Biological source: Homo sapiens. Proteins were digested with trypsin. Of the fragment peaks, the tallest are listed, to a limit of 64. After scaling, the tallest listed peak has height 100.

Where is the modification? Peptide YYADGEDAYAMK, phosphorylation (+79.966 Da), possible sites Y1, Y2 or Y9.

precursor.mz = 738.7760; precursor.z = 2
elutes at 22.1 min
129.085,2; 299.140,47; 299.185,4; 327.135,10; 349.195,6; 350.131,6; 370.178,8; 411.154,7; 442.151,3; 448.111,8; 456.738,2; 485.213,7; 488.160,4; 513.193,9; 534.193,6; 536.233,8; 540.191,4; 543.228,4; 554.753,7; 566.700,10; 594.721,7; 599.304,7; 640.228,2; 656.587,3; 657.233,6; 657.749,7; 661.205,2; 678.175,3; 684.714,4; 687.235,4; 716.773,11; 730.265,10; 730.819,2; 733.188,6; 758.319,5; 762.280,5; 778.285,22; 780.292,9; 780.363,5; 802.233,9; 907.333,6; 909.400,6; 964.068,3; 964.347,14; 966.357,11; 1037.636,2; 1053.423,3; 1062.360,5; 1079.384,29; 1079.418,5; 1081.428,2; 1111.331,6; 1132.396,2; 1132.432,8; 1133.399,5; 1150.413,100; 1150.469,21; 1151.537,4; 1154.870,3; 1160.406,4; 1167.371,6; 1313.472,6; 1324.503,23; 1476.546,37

The observation of y6 at 778.285, y9 at 1079.384 and y10 at 1150.413 is consistent with Y9 and inconsistent with Y2. A fit to y6 at 778.285, y9 at 1079.384 and y10 at 1150.413 is obtained with Y9 and not with Y1. Y9 is the modified position, so the peptide reads YYADGEDAY(ph)AMK.

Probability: 0.99
Ions assigned: y10 (1150.413), a2 (299.140), p (1476.546), y9 (1079.384), y6 (778.285), y8 (964.347), b2 (327.135), p-NH3 2+ (730.265), y10-H2O 2+ (566.700), b4 (513.193), a3 (370.178), y3 (349.195), y11 (1313.472), y7 (907.333), y11 2+ (657.233), y10-NH3 (1133.399), y9-NH3 (1062.360), y9 2+ (540.191), y10-H2O (1132.396)